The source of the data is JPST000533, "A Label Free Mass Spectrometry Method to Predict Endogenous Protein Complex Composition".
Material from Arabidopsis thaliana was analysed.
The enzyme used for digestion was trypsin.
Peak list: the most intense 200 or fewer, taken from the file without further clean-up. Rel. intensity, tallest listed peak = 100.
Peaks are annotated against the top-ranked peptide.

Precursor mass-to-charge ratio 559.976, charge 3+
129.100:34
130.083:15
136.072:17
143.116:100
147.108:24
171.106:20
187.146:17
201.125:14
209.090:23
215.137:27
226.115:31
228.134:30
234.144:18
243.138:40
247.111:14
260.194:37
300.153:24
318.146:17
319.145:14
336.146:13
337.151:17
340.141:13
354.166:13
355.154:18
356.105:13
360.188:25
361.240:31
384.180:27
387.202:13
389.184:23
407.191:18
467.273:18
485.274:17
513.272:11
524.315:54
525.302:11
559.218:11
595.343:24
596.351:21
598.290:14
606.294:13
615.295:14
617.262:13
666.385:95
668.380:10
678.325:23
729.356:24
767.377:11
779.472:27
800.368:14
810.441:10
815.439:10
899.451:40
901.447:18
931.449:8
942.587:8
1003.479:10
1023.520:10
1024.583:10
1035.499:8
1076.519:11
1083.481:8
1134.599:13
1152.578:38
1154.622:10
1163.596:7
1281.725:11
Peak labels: 260.194: y2; 361.240: y3; 524.315: y4; 595.343: y5; 666.385: y6; 779.472: y7; 1023.520: y9; 1152.578: y10; 899.451: b8; 1154.622: b11; 143.116: a2; 300.153: int(DIA); 407.191: int(AAYT); 485.274: int(INKE)
Leading candidate: AVINKEEDIAAYTIK (prob. 99%)
Modifications: none
Calculated monoisotopic mass: 1676.8985 Da
Explained intensity: 38%
Cleavages seen: 8 of 14
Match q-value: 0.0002
Measured neutral mass: 1676.906 Da